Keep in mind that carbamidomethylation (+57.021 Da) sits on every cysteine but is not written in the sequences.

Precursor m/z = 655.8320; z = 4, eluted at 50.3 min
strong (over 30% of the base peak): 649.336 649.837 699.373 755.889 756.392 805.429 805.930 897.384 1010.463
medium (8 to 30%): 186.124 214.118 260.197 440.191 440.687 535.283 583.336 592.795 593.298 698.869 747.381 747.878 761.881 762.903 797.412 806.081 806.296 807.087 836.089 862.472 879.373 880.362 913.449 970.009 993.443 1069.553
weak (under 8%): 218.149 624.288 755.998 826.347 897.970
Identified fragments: y2 +LK = 260.197, y8 = 913.449, y9 +R = 1069.553, y9++ = 535.283, y10++ +D = 592.795, y11++ +L = 649.336, y12++ +V = 698.869, y13++ +N = 755.889, y14++ +V = 805.429, b9 = 826.347, b10 +A = 897.384, b11 +I = 1010.463, y13-NH3++ = 747.381, b10-H2O = 879.373, b10-NH3 = 880.362, b10-H2O++ = 440.191, b10-NH3++ = 440.687, b11-NH3 = 993.443, internal VN-CO = 186.124, internal VN = 214.118, y10++ iso1 = 593.298, y11++ iso1 = 649.837, y12++ iso1 = 699.373, y13-NH3++ iso1 = 747.878, y13++ iso1 = 756.392, y14++ iso1 = 805.930
Top hit: NSSGHAQGSAIVNVLDRPGPCQNLK picked at isotope +1
Match confidence: 0.70
Not ruled out: NSSGHAQGSAIVN[Deamidated]VLDRPGPCQNLK (0.20)
Either deamidation, or the instrument picked a heavier isotope.
Protein's organism: Mus musculus
Observed mass: 2619.299 Da (M+1 peak)

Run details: The sample was prepared from Mus musculus. Experimental condition: material: tibialis anterior muscle (pooled); extract: diGly (K-ε-GG) ubiquitin remnant peptide enrichment. Peptides were generated by digestion with trypsin. The mass spectrometer used was Orbitrap Fusion Lumos, with HCD as the fragmentation method.